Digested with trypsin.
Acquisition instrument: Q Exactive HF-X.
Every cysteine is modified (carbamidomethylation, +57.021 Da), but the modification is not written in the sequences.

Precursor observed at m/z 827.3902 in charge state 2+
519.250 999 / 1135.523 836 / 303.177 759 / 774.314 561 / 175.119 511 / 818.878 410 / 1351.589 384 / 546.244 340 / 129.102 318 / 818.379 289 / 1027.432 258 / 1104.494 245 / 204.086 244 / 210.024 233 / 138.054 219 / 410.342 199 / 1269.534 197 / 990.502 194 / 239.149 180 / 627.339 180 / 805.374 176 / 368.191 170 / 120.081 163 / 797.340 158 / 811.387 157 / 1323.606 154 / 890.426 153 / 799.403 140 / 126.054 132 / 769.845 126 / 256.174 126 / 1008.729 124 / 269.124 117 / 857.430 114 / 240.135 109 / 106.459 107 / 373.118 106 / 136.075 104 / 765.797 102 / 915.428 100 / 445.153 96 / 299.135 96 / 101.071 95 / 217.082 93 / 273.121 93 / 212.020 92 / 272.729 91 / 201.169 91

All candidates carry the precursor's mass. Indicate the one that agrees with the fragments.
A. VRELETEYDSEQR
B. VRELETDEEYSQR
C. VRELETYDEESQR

Answer: A
Matched b and y ions stand at 11 for A, 7 for B and 9 for C.

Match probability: 99%
Labelled peaks: y4 = 519.250; b9 = 1135.523; y2 = 303.177; y1 = 175.119; precursor-17(2+) = 818.878; b11 = 1351.589; precursor-18(2+) = 818.379; y8 = 1027.432; y10 = 1269.534; b2-17 = 239.149; b5 = 627.339; b3-17 = 368.191; y6 = 797.340; a11 = 1323.606; b2 = 256.174; b7 = 857.430; immonium Y = 136.075; immonium Q = 101.071; internal SE = 217.082